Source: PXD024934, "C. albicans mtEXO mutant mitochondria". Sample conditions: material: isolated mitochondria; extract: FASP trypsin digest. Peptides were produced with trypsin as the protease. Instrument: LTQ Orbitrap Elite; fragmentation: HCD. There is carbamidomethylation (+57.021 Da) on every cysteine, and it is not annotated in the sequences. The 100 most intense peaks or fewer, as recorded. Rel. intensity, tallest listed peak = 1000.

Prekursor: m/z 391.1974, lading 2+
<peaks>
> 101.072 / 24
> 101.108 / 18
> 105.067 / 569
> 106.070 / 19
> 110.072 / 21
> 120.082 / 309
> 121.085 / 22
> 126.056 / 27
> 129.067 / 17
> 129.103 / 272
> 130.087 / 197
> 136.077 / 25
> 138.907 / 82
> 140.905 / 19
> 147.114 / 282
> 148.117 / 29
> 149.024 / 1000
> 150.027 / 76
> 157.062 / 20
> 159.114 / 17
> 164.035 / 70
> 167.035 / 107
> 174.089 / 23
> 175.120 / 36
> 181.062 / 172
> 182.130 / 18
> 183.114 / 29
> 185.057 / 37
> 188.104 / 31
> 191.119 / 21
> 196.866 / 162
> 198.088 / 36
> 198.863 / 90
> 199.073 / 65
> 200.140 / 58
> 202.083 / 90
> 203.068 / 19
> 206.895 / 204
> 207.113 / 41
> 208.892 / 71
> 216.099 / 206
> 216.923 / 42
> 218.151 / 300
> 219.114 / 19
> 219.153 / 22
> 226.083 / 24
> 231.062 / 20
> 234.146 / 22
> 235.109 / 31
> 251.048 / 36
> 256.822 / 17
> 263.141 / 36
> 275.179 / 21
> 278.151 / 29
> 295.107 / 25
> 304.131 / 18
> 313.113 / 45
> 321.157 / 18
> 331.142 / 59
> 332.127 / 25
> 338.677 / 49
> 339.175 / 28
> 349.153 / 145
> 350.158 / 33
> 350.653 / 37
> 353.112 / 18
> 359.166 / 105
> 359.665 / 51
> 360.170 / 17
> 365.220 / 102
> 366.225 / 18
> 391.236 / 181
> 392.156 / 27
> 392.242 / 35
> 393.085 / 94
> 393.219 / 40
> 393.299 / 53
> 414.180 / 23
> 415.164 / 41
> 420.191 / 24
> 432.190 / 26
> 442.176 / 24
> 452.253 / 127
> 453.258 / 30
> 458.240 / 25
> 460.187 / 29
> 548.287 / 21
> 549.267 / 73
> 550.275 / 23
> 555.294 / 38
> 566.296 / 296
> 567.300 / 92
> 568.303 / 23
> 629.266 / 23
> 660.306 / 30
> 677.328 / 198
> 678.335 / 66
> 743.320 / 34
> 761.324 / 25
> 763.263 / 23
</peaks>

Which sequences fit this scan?
* SQNSFAK 99%

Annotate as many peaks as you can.
imm. F (120.082), y2 (218.151), y5 (566.296), y1 (147.114), y1-H2O (129.103), b2 (216.099), y6-NH3 (677.328), y1-NH3 (130.087), int. NSF (349.153), y4 (452.253), y3 (365.220), y5 iso1 (567.300), y5-NH3 (549.267), y6-NH3 iso1 (678.335), b2-NH3 (199.073), int. NSF-H2O (331.142), y2-H2O (200.140), y6-H2O²⁺ (338.677), b3-NH3 (313.113), b2-H2O (198.088), int. NSF iso1 (350.158), a2 (188.104), y4 iso1 (453.258), y1 iso1 (148.117), y6-H2O²⁺ iso1 (339.175), int. NSFA (420.191), imm. Q (101.072), y5-NH3 iso1 (550.275), y5 iso2 (568.303), y2 iso1 (219.153), imm. F iso1 (121.085), y5-H2O (548.287), y3 iso1 (366.225), imm. K (101.108)

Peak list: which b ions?
b2.